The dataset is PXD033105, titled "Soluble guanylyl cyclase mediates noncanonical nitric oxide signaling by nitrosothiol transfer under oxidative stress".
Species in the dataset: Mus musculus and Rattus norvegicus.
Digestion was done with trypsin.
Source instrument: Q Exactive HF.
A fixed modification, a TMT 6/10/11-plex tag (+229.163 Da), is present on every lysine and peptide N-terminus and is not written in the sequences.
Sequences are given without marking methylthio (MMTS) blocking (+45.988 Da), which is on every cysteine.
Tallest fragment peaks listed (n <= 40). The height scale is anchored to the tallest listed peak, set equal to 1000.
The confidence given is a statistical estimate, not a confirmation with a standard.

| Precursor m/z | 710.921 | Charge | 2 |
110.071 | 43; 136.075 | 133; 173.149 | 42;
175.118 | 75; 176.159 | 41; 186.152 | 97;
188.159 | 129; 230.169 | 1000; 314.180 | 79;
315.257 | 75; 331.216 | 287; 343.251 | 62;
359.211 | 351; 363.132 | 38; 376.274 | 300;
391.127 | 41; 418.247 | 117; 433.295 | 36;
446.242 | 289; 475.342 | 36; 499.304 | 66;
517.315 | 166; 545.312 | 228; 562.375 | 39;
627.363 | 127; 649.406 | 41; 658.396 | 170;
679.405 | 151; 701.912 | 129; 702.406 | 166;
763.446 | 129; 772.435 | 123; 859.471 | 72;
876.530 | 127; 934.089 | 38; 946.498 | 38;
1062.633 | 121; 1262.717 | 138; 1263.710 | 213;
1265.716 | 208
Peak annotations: 376.274 [y1+]; 475.342 [y2+]; 562.375 [y3+]; 649.406 [y4+]; 763.446 [y5+]; 876.530 [y6+]; 1062.633 [y8+]; 359.211 [b1+]; 446.242 [b2+]; 545.312 [b3+]; 658.396 [b4+]; 772.435 [b5+]; 859.471 [b6+]; 946.498 [b7+]; 331.216 [a1+]; 418.247 [a2+]; 517.315 [a3+]; 701.912 [p-H2O++]; 702.406 [p-NH3++]; 230.169 [whole tag]
Leading candidate: ESVLNSSVK (prob. 99%)
Monoisotopic mass: 1419.8339 Da
Order not fixed by the main ion series: none